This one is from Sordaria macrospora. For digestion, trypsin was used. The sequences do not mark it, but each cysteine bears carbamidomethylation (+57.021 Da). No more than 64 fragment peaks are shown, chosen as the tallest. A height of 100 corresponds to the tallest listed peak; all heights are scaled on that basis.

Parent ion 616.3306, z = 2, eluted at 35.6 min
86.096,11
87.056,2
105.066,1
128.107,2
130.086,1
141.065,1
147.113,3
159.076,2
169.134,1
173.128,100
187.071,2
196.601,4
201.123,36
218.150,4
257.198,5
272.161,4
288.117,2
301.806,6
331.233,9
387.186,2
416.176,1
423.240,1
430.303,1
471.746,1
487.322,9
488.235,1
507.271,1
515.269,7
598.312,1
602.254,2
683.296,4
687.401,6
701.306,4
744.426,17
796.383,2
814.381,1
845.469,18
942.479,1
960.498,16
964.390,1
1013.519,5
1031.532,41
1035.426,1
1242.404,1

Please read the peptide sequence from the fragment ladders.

Precursor record: m/z 616.3306 | charge 2+ | neutral mass 1230.647 Da.

y series from the C-terminal end, starting value H2O + H+ (19.018):
y1 147.113: +128.095 = K
y2 218.150: +71.037 = A
y3 331.233: +113.083 = L/I
y4 430.303: +99.070 = V
y5 487.322: +57.019 = G
y7 687.401: +200.079 = perhaps A + E (order unknown)
y8 744.426: +57.025 = G
y9 845.469: +101.043 = T
y10 960.498: +115.029 = a gap consistent with D
y11 1031.532: +71.034 = A
MH+ minus the last y ion: 200.12 = perhaps L/I + S, or T + V (order unknown)

Here is the b series, read from the N-terminus and starting from a proton (1.007):
b2 201.123: +200.116 = perhaps L/I + S, or T + V (order unknown)
b3 272.161: +71.038 = A
b4 387.186: +115.025 = a gap consistent with D
b5 488.235: +101.049 = T

So far the sequence reads <gap 200.116>A<gap 115.025>TG<gap 200.079>GVLAK, with masses in place of the unread parts. Each L may be isoleucine.

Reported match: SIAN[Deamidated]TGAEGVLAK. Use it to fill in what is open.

200.116: SI, 200.116 by calculation
115.025: N[Deamidated], 115.027 by calculation
200.079: AE, 200.080 by calculation
Peptide mass: 1230.646 Da (calculated).

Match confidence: almost certain
Ion assignments:
147.11,y1
218.15,y2
331.23,y3
430.30,y4
487.32,y5
687.40,y7
744.43,y8
845.47,y9
423.24,y9++
960.50,y10
1031.53,y11
201.12,b2
272.16,b3
387.19,b4
488.24,b5
130.09,y1-NH3
942.48,y10-H2O
471.75,y10-H2O++
1013.52,y11-H2O
507.27,y11-H2O++
173.13,a2
141.07,int(TG-H2O)
159.08,int(TG)
187.07,int(AN[Deamidated])
288.12,int(AN[Deamidated]T)
86.10,Imm-L/I